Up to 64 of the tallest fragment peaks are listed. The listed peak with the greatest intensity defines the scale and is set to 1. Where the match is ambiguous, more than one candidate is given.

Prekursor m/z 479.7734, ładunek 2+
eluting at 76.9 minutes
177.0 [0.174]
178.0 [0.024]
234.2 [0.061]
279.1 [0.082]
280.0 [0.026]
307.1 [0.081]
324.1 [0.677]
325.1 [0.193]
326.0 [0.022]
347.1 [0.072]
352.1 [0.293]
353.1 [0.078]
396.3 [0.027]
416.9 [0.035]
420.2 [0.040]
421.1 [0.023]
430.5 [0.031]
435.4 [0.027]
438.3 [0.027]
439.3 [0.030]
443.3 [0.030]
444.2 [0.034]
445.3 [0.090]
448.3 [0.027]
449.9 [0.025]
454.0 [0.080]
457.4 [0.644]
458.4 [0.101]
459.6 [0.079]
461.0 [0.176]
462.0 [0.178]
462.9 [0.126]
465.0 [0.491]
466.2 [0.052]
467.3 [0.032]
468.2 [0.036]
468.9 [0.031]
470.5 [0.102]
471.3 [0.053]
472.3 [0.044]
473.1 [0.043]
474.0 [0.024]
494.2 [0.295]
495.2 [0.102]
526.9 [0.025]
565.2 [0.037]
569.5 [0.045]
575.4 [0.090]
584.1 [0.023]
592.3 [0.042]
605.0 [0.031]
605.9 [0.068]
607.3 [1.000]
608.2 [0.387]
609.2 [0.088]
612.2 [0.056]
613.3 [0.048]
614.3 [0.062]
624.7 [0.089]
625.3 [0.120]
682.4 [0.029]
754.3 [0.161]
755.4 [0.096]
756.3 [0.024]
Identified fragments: 177.0 (a1); 234.2 (y2); 324.1 (a2); 347.1 (y3); 352.1 (b2); 353.1 (b2 iso1); 465.0 (b3); 466.2 (b3 iso1); 470.5 (precursor-H2O++); 494.2 (y4); 495.2 (y4 iso1); 607.3 (y5); 608.2 (y5 iso1); 612.2 (b4); 754.3 (y6); 755.4 (y6 iso1)
Possible sequences: {"[Carbamidomethyl]-FFLFLSK": 0.85}
Modifications: carbamidomethylation on the N-terminus
Precursor mass error: -0.1 ppm
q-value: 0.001
Observed mass: 957.532 Da
Order taken from the database: S6-K7

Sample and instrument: The digestion used trypsin. Fragmentation | CID. Low-resolution MS/MS; allow 0.5 m/z on fragment masses.